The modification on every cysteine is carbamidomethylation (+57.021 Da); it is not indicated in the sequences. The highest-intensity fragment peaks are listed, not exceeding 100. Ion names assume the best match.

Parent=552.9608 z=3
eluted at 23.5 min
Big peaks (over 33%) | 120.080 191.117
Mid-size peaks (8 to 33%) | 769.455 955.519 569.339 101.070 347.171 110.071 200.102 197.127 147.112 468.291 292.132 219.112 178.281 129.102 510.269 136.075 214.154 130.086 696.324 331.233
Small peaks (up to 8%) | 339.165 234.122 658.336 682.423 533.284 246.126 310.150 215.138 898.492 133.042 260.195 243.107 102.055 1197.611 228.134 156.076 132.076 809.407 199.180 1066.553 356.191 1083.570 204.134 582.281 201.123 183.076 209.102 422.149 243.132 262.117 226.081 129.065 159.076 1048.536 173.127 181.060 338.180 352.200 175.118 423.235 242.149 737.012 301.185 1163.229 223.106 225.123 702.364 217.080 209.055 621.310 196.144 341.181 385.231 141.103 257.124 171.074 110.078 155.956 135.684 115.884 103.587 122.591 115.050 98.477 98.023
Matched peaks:
| m/z | ion |
|---|---|
| 147.112 | y1 +K |
| 260.195 | y2 +L |
| 331.233 | y3 +A |
| 468.291 | y4 +H |
| 569.339 | y5 +T |
| 682.423 | y6 +I |
| 769.455 | y7 +S |
| 385.231 | y7 2+ |
| 898.492 | y8 +E |
| 955.519 | y9 +G |
| 1083.570 | y10 +Q |
| 1197.611 | y11 +N |
| 219.112 | b2 +FA |
| 347.171 | b3 +Q |
| 129.102 | y1-H2O |
| 130.086 | y1-NH3 |
| 1066.553 | y10-NH3 |
| 533.284 | y10-H2O 2+ |
| 191.117 | a2 |
| 173.127 | int. SI-CO |
| 197.127 | int. IT-H2O |
| 200.102 | int. AQ |
| 201.123 | int. SI |
| 209.102 | int. HA |
| 214.154 | int. QI-CO |
| 215.138 | int. IT |
| 217.080 | int. ES |
| 228.134 | int. IN |
| 242.149 | int. QI |
| 243.107 | int. NQ |
| 310.150 | int. THA |
| 352.200 | int. ITH |
| 356.191 | int. QIN |
| 423.235 | int. ITHA |
| 101.070 | imm(Q) |
| 102.055 | imm(E) |
| 110.071 | imm(H) |
| 120.080 | imm(F) |
Peptide call: FAQINQGESITHALK
Match confidence: firm
Also possible: none found
Mods: none | Mass error: -1.5 ppm | Backbone bonds with an ion: 13 of 14 | Protein match: Adenylyl cyclase-associated protein 1 (CAP1, Q01518) | Measured neutral mass: 1655.861 Da | Termini: one end was not made by the enzyme | Residues the ladder does not order: F1-A2

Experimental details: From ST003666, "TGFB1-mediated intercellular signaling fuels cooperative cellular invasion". Origin (species): Homo sapiens. The sample: material: conditioned medium; strain: leader subpopulation. The enzyme used for digestion was trypsin. Setup: Thermo Orbitrap Fusion Lumos Tribrid, HCD.